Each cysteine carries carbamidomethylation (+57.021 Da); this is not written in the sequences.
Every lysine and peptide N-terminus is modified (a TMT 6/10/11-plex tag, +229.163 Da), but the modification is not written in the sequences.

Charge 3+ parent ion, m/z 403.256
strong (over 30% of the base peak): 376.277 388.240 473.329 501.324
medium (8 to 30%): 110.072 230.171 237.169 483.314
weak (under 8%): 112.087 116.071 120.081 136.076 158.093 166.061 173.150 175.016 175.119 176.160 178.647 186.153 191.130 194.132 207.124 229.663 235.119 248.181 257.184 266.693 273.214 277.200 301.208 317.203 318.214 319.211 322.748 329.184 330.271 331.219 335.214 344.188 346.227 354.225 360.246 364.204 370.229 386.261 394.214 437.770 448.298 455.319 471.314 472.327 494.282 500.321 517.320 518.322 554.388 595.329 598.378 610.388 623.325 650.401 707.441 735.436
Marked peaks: y1+ +K 376.277, y2+ +P 473.329, y2++ 237.169, y3+ +H 610.388, y4+ +P 707.441, y4++ 354.225, b1+ +A 301.208, b2+ +S 388.240, b3+ +L 501.324, b4+ +P 598.378, b5+ +H 735.436, y2-H2O+ 455.319, b2-H2O+ 370.229, b3-H2O+ 483.314, a1+ 273.214, a2+ 360.246, internal PH-CO 207.124, internal PH 235.119, imm H 110.072, whole tag 230.171
Candidate: ASLPHPK
How sure: almost certain
Modifications: only the fixed ones
Chemical formula: C50[13C]8H96N12[15N]2O13
Explained intensity: 80%
Backbone bonds with an ion: 6 of 6
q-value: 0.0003
Source protein: Large ribosomal subunit protein eL32 (RPL32, P38061)
Position in protein: 2-8
Organism: Saccharomyces cerevisiae
Precursor neutral mass: 1206.746 Da
Residues the ladder does not order: none

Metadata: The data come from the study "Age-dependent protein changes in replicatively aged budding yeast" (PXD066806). The sample was obtained from Saccharomyces cerevisiae. The sample: strain: BY4743 (diploid); material: isolated nuclei. Proteins were subjected to digestion with trypsin. MS instrument: Q Exactive.